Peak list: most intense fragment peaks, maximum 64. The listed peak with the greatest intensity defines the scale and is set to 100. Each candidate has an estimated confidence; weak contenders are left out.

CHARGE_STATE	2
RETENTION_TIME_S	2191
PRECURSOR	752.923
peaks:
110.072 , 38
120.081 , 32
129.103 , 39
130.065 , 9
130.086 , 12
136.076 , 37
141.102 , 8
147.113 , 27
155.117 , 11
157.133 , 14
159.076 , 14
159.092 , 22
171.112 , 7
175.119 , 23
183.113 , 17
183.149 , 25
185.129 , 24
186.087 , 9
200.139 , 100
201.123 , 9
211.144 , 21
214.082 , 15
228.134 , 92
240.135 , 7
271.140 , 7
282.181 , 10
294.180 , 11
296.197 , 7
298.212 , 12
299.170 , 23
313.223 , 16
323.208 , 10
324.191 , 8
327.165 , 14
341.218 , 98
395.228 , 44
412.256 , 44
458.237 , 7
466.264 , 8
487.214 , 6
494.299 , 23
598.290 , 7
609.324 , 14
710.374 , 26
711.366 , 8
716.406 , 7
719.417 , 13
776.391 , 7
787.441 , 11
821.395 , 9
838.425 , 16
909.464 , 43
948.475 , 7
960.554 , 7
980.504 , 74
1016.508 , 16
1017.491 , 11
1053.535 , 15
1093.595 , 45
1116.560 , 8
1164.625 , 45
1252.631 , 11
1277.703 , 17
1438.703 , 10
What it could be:
#1 NLLAIAAQTDVTFK	confident, 99%
Mods: none; Elemental formula: C68H113N17O21; Theoretical neutral mass: 1503.8297 Da; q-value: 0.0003; From protein: 60S acidic ribosomal protein P0 (M513_08008, A0A085M1L2); Protein positions: 247-260; Protein's organism: Trichuris suis; Observed mass: 1503.831 Da; Order taken from the database: N1-L2
Fragment ions:
mz,ion
147.113,y1
294.180,y2
395.228,y3
494.299,y4
609.324,y5
710.374,y6
838.425,y7
909.464,y8
980.504,y9
1093.595,y10
1164.625,y11
1277.703,y12
228.134,b2
341.218,b3
412.256,b4
129.103,y1-H2O
130.086,y1-NH3
821.395,y7-NH3
323.208,b3-H2O
324.191,b3-NH3
200.139,a2
313.223,a3
157.133,internal LA-CO
183.113,internal VT-H2O
185.129,internal LA
201.123,internal VT
271.140,internal AAQ
298.212,internal LLA
120.081,F immonium

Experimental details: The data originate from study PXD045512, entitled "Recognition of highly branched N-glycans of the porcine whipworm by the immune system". The biological source of the sample is Trichuris suis. Proteolysis: trypsin. The instrument used was Q Exactive.